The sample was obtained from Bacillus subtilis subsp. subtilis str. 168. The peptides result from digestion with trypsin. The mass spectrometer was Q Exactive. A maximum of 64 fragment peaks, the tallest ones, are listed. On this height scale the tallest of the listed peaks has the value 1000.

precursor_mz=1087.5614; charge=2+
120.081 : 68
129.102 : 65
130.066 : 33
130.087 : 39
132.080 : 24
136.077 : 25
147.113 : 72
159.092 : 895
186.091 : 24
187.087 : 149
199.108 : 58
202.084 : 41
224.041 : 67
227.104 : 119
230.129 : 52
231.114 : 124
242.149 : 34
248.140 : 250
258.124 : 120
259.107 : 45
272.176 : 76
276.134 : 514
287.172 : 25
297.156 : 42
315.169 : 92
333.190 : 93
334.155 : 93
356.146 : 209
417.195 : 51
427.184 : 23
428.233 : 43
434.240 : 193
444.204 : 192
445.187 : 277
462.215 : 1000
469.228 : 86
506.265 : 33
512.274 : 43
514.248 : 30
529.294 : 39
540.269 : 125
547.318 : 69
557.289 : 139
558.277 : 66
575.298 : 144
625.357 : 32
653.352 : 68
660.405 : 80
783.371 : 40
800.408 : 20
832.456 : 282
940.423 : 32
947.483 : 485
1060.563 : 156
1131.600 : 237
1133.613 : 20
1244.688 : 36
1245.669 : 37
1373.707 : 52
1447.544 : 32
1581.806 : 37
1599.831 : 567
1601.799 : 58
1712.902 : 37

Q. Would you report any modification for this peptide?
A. Yes, it carries deamidation on N11.

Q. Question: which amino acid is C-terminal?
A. Lysine, i.e. K.

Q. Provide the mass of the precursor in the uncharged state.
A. 2173.108 Da = 2 × (m/z − 1.00728).

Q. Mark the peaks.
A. 147.113 -> y1 +K, 333.190 -> y2 +W, 434.240 -> y3 +T, 547.318 -> y4 +L, 660.405 -> y5 +L, 832.456 -> y7 +GD, 947.483 -> y8 +N[+0.9840], 1060.563 -> y9 +L, 1131.600 -> y10 +A, 1244.688 -> y11 +I, 1373.707 -> y12 +E, 1599.831 -> y14 +PE, 800.408 -> y14++, 1712.902 -> y15 +L, 276.134 -> b2 +QF, 462.215 -> b3 +W, 575.298 -> b4 +L, 129.102 -> y1-H2O, 130.087 -> y1-NH3, 1581.806 -> y14-H2O, 258.124 -> b2-H2O, 259.107 -> b2-NH3, 444.204 -> b3-H2O, 445.187 -> b3-NH3, 557.289 -> b4-H2O, 558.277 -> b4-NH3, 783.371 -> b6-H2O, 248.140 -> a2, 199.108 -> internal PE-CO, 227.104 -> internal PE, 334.155 -> internal FW, 356.146 -> internal PEE, 469.228 -> internal LPEE, 540.269 -> internal PEEIA, 653.352 -> internal PEEIAL, 120.081 -> F immonium, 159.092 -> W immonium

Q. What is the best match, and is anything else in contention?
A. QFWLPEEIALN[+0.9840]GDLLTWK [near certain, 99%]

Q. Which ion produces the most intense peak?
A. mz=462.215; ion=b3; description=the first 3 residues (QFW), charge 1+

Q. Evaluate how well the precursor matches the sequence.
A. m/z (calc) = 1087.5621; error = -0.6 ppm.